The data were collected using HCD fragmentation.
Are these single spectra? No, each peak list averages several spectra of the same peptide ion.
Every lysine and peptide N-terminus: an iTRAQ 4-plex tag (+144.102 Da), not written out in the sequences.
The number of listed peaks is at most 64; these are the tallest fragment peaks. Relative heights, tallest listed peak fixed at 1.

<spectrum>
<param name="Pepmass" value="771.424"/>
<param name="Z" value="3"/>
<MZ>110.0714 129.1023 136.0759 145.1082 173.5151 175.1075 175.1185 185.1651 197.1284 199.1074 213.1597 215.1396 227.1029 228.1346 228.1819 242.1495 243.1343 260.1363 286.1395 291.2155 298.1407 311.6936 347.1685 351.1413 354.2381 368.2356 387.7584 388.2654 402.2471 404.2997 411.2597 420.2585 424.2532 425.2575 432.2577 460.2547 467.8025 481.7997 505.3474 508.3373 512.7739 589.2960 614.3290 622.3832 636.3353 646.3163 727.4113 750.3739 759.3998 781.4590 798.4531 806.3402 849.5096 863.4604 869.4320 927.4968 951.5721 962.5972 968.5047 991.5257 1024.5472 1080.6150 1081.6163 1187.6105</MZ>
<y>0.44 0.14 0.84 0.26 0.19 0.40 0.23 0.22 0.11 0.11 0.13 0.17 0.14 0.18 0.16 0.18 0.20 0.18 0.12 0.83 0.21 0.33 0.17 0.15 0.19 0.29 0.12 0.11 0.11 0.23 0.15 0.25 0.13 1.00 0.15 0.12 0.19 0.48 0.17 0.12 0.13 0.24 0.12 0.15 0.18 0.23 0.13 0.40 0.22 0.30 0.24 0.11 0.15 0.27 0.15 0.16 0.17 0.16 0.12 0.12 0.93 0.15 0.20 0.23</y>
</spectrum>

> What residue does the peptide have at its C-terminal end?
Arginine, R.

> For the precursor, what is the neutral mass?
2311.250 Da, from (m/z − 1.00728) × 3.

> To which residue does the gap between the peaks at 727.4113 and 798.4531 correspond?
The residue mass of alanine (A) is 71.0371, which matches the gap of 71.0418.

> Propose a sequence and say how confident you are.
LIHNLNLYYPEAIYLYR
Assignment confidence: almost certain

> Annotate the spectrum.
175.12 → y1 +R
614.33 → y4 +YLY
727.41 → y5 +I
798.45 → y6 +A
927.50 → y7 +E
1024.55 → y8 +P
512.77 → y8^2
1187.61 → y9 +Y
508.34 → b3 +LIH
622.38 → b4 +N
311.69 → b4^2
368.24 → b5^2 +L
849.51 → b6 +N
425.26 → b6^2
962.60 → b7 +L
481.80 → b7^2
199.11 → internal PE-CO
227.10 → internal PE
228.13 → internal NL
298.14 → internal PEA
110.07 → Imm-H
136.08 → Imm-Y
145.11 → tag ion